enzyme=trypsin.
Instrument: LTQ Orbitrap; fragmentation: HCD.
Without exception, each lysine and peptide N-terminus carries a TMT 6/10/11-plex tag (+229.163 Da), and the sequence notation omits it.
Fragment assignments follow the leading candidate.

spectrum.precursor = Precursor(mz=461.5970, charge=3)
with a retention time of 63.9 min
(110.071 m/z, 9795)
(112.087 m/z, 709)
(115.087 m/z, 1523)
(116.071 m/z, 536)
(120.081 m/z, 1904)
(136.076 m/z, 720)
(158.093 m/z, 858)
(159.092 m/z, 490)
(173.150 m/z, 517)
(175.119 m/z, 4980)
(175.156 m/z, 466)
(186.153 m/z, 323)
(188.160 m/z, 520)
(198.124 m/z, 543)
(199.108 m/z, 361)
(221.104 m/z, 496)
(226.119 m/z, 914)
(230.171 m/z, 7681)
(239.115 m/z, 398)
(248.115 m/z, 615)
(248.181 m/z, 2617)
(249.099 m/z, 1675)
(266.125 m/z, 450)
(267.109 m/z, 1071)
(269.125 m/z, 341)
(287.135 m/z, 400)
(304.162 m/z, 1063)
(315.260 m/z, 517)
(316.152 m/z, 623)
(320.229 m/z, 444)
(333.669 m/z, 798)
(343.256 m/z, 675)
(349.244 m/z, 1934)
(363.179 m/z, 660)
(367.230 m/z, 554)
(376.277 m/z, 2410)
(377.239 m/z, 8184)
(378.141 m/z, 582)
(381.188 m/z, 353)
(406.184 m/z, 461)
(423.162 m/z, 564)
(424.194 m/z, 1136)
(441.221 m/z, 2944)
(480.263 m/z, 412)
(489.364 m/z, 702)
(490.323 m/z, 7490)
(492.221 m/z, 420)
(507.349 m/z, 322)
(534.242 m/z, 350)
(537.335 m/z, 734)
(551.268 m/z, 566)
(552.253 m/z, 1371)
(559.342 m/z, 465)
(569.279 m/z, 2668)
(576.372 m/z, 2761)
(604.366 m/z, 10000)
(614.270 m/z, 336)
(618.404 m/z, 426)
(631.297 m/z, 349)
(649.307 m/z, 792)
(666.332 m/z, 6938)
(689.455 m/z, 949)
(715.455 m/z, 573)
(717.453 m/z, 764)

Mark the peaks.
175.119 [y_1], 304.162 [y_2], 441.221 [y_3], 569.279 [y_4], 666.332 [y_5], 333.669 [y_5^2], 377.239 [b_1], 490.323 [b_2], 604.366 [b_3], 717.453 [b_4], 158.093 [y_1-NH3], 287.135 [y_2-NH3], 424.194 [y_3-NH3], 551.268 [y_4-H2O], 552.253 [y_4-NH3], 649.307 [y_5-NH3], 349.244 [a_1], 576.372 [a_3], 689.455 [a_4], 198.124 [int. PQ-CO], 226.119 [int. PQ], 239.115 [int. HE-CO], 249.099 [int. HE-H2O], 266.125 [int. QH], 267.109 [int. HE], 363.179 [int. PQH], 492.221 [int. PQHE], 110.071 [imm. H], 112.087 [imm. R-NH3], 120.081 [imm. F], 230.171 [whole tag]

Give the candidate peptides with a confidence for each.
FLNLPQHER
Confidence in the match: 0.99
Runners-up: nothing close

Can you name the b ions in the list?
b1, b2, b3 and b4.

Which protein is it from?
DNA-binding protein SATB2 (SATB2, Q9UPW6), residues 544 to 552.

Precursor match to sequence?
Compared with the calculated m/z (461.5963), the error amounts to +1.6 ppm.

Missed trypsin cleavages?
None present.